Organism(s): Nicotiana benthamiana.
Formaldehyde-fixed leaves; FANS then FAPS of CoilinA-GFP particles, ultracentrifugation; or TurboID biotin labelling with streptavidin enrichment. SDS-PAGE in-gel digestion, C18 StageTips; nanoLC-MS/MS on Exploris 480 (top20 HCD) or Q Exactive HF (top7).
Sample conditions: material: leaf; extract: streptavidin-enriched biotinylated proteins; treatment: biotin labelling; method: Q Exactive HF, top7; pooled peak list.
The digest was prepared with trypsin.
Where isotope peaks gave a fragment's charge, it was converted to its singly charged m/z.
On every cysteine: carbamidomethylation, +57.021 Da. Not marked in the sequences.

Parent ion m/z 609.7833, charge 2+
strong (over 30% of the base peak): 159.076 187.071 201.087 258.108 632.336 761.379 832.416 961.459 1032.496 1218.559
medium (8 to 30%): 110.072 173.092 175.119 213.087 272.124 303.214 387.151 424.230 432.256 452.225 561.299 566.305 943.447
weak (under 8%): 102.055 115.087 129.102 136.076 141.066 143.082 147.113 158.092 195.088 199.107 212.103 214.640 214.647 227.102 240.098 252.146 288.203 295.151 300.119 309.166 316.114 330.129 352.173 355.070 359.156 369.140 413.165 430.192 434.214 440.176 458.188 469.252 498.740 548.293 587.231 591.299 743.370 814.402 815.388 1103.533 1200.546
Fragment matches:
832.416 y(7)
187.071 b(2)
961.459 y(8)
761.379 y(6)
1032.496 y(9)
258.108 b(3)
632.336 y(5)
1218.559 p
201.087 AE internal
159.076 a(2)
175.119 y(1)
303.214 y(2)
387.151 b(4)
943.447 y(8)-H2O
561.299 y(4)
272.124 AAE internal
173.092 AE-CO internal
432.256 y(3)
1103.533 y(10)
458.188 b(5)
158.092 y(1)-NH3
102.055 E immonium
143.082 AA internal
743.370 y(6)-H2O
359.156 a(4)
369.140 b(4)-H2O
587.231 b(6)
330.129 EAE internal
240.098 b(3)-H2O
115.087 AA-CO internal
814.402 y(7)-H2O
440.176 b(5)-H2O
430.192 a(5)
815.388 y(7)-NH3
Candidates, best first:
1. DAAEAEAEEKR (99%)
Mods: none | Mass error: -0.3 ppm | Bonds covered: 10 of 10 | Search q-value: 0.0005